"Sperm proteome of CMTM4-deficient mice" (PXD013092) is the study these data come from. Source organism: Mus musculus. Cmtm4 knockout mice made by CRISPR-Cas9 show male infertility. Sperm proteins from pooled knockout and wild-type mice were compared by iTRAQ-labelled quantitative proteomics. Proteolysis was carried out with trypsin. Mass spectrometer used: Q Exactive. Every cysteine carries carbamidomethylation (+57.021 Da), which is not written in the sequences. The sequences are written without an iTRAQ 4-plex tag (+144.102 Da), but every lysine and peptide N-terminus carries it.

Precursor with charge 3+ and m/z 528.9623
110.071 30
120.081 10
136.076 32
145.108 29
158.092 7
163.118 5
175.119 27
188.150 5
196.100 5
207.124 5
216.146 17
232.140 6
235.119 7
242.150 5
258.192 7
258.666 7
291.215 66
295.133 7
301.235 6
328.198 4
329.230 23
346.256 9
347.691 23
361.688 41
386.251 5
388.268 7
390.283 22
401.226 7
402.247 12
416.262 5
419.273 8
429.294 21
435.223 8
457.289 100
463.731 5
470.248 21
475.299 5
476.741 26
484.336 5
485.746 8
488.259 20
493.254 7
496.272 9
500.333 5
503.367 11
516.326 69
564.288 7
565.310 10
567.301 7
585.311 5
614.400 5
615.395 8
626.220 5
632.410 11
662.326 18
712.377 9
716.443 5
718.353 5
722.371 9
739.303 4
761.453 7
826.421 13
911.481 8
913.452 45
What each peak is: y_1+ 291.215; y_2+ 419.273; y_3+ 516.326; y_3++ 258.666; y_4+ 615.395; y_5+ 716.443; b_3+ 401.226; b_4+ 488.259; b_5+ 585.311; b_6+ 722.371; b_6++ 361.688; b_7++ 435.223; b_8++ 485.746; y_2-NH3+ 402.247; b_4-H2O+ 470.248; b_5-H2O+ 567.301; b_8-H2O++ 476.741; H immonium 110.071; F immonium 120.081; whole tag 145.108
Rank 1: GQASPHFTVPQK [99%]
Modified residues: only the fixed ones; Chemical formula: C66[13C]6H113N19[15N]2O19; Share of listed intensity explained: 42%; Backbone bonds with an ion: 9 of 11; Precursor neutral mass: 1583.865 Da; Order not shown by the fragments: G1-A3